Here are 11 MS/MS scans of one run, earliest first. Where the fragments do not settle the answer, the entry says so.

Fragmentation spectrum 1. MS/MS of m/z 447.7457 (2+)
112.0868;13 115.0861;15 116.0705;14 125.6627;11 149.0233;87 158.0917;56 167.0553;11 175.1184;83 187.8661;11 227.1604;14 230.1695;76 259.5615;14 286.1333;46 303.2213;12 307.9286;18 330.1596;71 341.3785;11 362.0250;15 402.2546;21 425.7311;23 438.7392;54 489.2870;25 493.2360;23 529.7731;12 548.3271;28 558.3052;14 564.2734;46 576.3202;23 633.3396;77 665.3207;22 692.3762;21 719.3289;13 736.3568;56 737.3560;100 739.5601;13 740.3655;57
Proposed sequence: [+229.1629]-TASSGSR
P(correct): 90%
Competing matches: n/a
Elemental formula: C32[13C]4H64N11[15N]O14
Calculated monoisotopic mass: 893.4769 Da
Precursor mass error: -0.1 ppm
Explained intensity: 46%
Order taken from the database: none
Matched peaks: y1 = 175.1184, b5 = 633.3396, cleaved tag = 230.1695, y1-17 = 158.0917, precursor-18^2 = 438.7392, y6 = 564.2734, a4 = 548.3271, b3 = 489.2870, b4 = 576.3202, y5 = 493.2360, b2 = 402.2546, b4-18 = 558.3052, imm(R-17) = 112.0868, a1 = 303.2213

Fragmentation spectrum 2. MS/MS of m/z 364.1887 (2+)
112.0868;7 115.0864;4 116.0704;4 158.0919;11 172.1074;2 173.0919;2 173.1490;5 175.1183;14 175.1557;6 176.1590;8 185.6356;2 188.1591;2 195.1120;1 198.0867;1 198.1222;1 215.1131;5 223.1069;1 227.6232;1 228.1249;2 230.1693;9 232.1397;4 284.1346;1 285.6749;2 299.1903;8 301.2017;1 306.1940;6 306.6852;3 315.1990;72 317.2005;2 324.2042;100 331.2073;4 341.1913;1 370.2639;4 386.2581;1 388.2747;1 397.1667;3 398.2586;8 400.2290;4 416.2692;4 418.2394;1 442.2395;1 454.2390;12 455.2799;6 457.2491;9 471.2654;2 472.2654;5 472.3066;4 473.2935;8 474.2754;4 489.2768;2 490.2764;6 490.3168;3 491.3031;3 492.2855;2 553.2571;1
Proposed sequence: unknown

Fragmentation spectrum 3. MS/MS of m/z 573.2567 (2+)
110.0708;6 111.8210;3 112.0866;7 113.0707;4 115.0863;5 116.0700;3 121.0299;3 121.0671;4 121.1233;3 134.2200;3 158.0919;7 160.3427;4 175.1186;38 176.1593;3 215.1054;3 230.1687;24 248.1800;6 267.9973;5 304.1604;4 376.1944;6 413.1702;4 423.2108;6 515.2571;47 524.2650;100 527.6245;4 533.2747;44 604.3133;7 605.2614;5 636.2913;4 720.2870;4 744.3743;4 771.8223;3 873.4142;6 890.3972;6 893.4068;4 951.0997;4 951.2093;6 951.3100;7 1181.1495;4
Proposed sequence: [+229.1629]-TSDAAS[+79.9663]ER
P(correct): 60%
Competing matches: n/a
Matched peaks: precursor-98^2 = 524.2650, b3-18 = 515.2571, b3 = 533.2747, y1 = 175.1186, cleaved tag = 230.1687, y1-17 = 158.0919, imm(R-17) = 112.0866, b4 = 604.3133, b7-98 = 873.4142, b6-98 = 744.3743, y2 = 304.1604

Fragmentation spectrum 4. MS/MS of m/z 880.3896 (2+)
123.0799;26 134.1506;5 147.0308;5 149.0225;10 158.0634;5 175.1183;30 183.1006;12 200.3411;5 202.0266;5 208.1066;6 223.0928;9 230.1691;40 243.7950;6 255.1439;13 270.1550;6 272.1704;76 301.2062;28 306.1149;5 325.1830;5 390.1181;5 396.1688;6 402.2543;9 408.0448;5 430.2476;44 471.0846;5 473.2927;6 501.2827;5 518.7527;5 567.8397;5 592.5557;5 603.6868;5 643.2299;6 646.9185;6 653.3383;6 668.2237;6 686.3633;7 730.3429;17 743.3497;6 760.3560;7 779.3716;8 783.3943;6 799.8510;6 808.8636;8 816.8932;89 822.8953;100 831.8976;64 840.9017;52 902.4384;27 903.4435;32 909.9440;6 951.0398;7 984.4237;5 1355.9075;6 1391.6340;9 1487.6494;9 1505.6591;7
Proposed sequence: unassigned

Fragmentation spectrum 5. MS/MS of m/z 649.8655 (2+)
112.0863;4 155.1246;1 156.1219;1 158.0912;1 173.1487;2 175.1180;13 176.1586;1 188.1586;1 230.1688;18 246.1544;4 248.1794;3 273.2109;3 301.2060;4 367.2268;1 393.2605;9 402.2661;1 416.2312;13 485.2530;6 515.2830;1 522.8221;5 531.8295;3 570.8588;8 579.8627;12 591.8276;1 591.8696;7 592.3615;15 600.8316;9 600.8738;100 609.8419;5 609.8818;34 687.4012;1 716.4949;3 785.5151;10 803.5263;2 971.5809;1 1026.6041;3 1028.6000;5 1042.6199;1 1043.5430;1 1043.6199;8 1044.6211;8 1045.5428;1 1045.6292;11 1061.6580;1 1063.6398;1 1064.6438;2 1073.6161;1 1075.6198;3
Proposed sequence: [+229.1629]-ADS[+79.9663]LK[+229.1629]AR
P(correct): 80%
Competing matches: n/a
Matched peaks: precursor-98^2 = 600.8738, cleaved tag = 230.1688, y1 = 175.1180, b2 = 416.2312, y5-98 = 785.5151, y5-98^2 = 393.2605, b3-98 = 485.2530, b1 = 301.2060, imm(R-17) = 112.0863, y2 = 246.1544, y4 = 716.4949, a1 = 273.2109, y1-17 = 158.0912

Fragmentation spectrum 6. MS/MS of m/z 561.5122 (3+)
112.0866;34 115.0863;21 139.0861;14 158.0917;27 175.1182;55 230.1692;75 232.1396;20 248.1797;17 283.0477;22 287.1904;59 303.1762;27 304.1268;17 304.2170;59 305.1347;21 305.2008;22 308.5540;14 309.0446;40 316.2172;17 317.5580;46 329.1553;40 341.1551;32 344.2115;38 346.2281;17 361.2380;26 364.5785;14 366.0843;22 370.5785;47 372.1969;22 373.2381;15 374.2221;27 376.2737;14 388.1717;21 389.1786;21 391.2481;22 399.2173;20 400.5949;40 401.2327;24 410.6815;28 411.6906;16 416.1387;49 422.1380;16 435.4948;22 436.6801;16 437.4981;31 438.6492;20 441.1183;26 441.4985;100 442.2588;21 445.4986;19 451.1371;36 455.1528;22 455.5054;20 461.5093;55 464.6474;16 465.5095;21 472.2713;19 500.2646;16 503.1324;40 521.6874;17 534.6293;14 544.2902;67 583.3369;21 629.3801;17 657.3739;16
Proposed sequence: not identified

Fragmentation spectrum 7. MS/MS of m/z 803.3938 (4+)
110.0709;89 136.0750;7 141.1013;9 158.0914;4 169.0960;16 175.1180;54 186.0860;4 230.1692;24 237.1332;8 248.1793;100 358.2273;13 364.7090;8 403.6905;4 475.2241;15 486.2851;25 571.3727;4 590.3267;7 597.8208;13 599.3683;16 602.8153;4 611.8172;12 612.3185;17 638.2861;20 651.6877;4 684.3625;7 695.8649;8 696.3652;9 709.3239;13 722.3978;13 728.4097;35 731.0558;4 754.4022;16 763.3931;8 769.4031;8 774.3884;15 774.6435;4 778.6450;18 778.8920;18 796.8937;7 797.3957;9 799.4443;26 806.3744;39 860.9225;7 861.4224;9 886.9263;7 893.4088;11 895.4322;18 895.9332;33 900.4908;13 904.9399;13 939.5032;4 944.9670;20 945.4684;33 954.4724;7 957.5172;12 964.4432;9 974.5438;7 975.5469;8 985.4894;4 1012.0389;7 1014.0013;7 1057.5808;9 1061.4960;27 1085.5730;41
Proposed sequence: none found

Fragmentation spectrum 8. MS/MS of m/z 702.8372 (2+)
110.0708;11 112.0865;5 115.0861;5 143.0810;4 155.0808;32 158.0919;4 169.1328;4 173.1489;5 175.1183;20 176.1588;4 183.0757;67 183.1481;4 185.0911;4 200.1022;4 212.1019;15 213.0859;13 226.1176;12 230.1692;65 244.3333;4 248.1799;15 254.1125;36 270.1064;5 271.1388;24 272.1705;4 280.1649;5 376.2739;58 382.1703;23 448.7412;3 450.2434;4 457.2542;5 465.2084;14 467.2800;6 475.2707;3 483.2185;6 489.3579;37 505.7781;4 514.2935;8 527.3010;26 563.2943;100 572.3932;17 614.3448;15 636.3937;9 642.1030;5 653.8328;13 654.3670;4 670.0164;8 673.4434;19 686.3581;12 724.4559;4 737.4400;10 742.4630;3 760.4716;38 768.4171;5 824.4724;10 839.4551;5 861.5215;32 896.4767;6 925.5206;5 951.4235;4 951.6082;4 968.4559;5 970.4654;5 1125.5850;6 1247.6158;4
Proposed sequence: [+42.0106]-S[+79.9663]AAQTSTM[+15.9949]LK[+229.1629]
P(correct): 99%
Competing matches: n/a
Elemental formula: C52[13C]4H99N13[15N]O23PS
Calculated monoisotopic mass: 1403.6570 Da
Precursor mass error: +2.0 ppm
Explained intensity: 50%
Order taken from the database: S1-Q4
Matched peaks: b2-98 = 183.0757, cleaved tag = 230.1692, y1 = 376.2739, y5-64 = 760.4716, y2 = 489.3579, b3-98 = 254.1125, y6-64 = 861.5215, AAQ internal = 271.1388, b4-98 = 382.1703, y4-64 = 673.4434, y3-64 = 572.3932, y4 = 737.4400, y5 = 824.4724, y3 = 636.3937, b5-98 = 483.2185, y6 = 925.5206

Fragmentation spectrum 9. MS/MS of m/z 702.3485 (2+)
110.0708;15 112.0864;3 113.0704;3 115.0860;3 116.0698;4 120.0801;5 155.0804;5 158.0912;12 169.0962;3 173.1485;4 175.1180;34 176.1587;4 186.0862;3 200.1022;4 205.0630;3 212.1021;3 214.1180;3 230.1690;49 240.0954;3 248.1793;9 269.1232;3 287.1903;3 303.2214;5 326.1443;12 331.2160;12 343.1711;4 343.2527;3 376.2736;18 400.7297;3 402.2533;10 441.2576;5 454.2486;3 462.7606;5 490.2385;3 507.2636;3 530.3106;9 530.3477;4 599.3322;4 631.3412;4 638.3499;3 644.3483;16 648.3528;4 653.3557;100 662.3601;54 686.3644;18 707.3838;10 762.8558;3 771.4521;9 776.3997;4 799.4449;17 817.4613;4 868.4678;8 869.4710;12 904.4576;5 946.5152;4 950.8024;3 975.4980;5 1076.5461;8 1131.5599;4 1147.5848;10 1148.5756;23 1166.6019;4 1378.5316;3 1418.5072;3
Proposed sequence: [+229.1629]-TAQS[+79.9663]SIFGQR
P(correct): 95%
Competing matches: n/a
Elemental formula: C54[13C]4H96N16[15N]O21P
Calculated monoisotopic mass: 1402.6809 Da
Precursor mass error: +1.1 ppm
Explained intensity: 52%
Order taken from the database: S5-I6, F7-Q9
Matched peaks: precursor-98^2 = 653.3557, cleaved tag = 230.1690, y1 = 175.1180, b5-98 = 686.3644, b6-98 = 799.4449, y1-17 = 158.0912, b1 = 331.2160, b2 = 402.2533, y6 = 707.3838, b3 = 530.3106, y8-98 = 904.4576, imm(F) = 120.0801, y9-98 = 975.4980, a1 = 303.2214, b7-98 = 946.5152, b4-98 = 599.3322, y3-17 = 343.1711, y7-98 = 776.3997, AQ internal = 200.1022, GQ internal = 186.0862, imm(R-17) = 112.0864, y4 = 507.2636, y4-17 = 490.2385

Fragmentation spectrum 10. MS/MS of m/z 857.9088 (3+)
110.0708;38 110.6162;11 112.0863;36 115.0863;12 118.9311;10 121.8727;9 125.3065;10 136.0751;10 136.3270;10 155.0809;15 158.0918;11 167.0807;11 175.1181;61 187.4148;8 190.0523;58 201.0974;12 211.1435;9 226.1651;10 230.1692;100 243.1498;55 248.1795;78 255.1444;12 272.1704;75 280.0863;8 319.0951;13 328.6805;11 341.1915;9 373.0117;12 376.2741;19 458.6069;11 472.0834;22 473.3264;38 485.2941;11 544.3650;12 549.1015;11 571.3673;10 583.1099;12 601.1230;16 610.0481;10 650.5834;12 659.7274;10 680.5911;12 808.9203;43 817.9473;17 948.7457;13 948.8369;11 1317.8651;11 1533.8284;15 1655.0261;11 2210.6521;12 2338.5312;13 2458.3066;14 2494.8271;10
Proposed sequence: none found

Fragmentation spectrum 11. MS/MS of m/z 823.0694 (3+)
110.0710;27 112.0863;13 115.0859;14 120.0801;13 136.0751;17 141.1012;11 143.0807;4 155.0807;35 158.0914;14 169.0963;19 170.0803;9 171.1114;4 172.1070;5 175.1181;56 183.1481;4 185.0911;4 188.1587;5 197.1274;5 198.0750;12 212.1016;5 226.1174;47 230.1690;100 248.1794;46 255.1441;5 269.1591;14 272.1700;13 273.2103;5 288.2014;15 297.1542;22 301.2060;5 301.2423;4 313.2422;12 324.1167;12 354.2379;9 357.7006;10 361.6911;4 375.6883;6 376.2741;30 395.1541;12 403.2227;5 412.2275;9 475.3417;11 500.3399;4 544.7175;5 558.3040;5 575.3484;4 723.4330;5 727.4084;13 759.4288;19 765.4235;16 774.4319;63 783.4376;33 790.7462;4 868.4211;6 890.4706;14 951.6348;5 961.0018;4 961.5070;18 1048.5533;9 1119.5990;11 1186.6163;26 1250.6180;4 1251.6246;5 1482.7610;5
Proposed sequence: none found

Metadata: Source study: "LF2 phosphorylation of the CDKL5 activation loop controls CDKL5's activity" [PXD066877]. The sample was prepared from Chlamydomonas reinhardtii. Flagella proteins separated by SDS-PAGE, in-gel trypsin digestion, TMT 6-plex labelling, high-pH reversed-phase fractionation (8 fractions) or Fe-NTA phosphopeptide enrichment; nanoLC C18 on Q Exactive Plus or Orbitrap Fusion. Sample conditions: method: TMT 6-plex, Q Exactive Plus. The proteins were cleaved with trypsin. Fragmentation: HCD.